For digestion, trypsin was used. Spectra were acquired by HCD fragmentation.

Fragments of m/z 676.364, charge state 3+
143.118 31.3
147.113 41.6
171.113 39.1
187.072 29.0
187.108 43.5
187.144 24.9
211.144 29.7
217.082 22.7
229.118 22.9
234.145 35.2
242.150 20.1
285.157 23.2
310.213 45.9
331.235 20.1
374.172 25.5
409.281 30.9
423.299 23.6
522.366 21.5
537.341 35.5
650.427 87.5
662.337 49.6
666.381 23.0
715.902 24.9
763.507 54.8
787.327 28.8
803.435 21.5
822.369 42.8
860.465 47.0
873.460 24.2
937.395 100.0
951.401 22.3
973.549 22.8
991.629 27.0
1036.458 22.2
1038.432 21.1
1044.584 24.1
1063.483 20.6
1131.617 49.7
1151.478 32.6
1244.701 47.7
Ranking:
  LPIVVGALLDVDC[Carbamidomethyl]SEDAIK | 0.98
Calculated monoisotopic mass: 2026.0656 Da
Bond coverage: 12 of 18
Precursor neutral mass: 2026.070 Da
Order not fixed by the main ion series: L1-P2, I3-V4, G6-A7, S14-D16, A17-I18
Peaks accounted for:
y8	937.395
b7	650.427
b8	763.507
y6	662.337
int(PIV)	310.213
y7	822.369
y1	147.113
int(PIVVGA)	537.341
y10	1151.478
int(PIVV)	409.281
b2	211.144
int(DA)	187.072
b10	991.629
b4	423.299
int(LD)	229.118
int(SE)	217.082
y9	1036.458
b5	522.366
int(GAL)	242.150
y3	331.235